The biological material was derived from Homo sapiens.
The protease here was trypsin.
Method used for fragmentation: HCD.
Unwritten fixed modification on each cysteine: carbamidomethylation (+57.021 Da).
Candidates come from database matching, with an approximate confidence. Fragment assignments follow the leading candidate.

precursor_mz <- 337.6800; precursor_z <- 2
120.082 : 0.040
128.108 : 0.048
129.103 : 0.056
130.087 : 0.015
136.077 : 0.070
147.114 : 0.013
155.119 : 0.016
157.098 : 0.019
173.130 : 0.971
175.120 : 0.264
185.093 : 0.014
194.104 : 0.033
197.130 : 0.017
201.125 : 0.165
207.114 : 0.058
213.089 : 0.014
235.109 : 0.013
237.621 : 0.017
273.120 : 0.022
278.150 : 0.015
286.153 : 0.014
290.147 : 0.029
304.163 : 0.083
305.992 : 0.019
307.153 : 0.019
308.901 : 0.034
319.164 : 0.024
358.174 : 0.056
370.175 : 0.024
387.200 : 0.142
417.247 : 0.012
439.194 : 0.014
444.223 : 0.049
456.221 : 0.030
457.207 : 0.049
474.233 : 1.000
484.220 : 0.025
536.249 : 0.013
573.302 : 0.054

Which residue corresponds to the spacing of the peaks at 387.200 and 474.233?
Taking the difference yields 87.033, in agreement with serine (S), residue mass 87.032.

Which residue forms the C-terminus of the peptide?
Arginine, written R.

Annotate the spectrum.
y4	474.233
a2	173.130
y1	175.120
b2	201.125
y3	387.200
y5	573.302
y4-NH3	457.207
y4-H2O	456.221
y2	290.147
y3-NH3	370.175
y2-NH3	273.120
internal SP-CO	157.098
y4^2	237.621
y5-H2O^2	278.150
internal SP	185.093
internal PD	213.089

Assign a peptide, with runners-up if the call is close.
TVSPDR (0.99)

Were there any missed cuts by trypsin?
Zero.

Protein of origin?
Importin subunit beta-1 (KPNB1, Q14974), residues 10 to 15.

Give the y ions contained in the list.
y1, y2, y3, y4 and y5.